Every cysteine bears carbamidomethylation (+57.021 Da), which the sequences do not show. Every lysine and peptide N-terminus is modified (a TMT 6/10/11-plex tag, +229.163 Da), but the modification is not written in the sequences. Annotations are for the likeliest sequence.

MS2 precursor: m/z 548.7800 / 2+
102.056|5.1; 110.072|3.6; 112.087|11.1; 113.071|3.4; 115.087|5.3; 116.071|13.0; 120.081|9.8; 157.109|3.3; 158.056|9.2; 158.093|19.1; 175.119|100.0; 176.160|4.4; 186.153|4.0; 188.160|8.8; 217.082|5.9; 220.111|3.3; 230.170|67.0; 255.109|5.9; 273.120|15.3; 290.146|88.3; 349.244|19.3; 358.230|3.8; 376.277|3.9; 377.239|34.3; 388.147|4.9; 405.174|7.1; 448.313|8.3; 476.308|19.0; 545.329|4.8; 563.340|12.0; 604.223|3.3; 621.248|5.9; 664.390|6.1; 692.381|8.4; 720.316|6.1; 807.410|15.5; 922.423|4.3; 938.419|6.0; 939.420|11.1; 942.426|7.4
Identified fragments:
mz,ion
175.119,y1
290.146,y2
405.174,y3
621.248,y5
720.316,y6
377.239,b1
476.308,b2
563.340,b3
692.381,b4
807.410,b5
157.109,y1-H2O
158.093,y1-NH3
273.120,y2-NH3
388.147,y3-NH3
604.223,y5-NH3
545.329,b3-H2O
349.244,a1
448.313,a2
664.390,a4
217.082,internal SE
102.056,immonium E
112.087,immonium R-NH3
120.081,immonium F
230.170,intact tag
Top candidate: FVSEDDR
Confidence in the match: 99%
Source protein: Heat shock 70 kDa protein 4 (Hspa4, Q61316)
Species: Mus musculus
Measured neutral mass: 1095.545 Da
Order not fixed by the main ion series: none

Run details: The sample analysed here came from Mus musculus. Conditions of this sample: material: skeletal muscle. Enzyme used for proteolysis: trypsin. Instrument of acquisition: Q Exactive HF.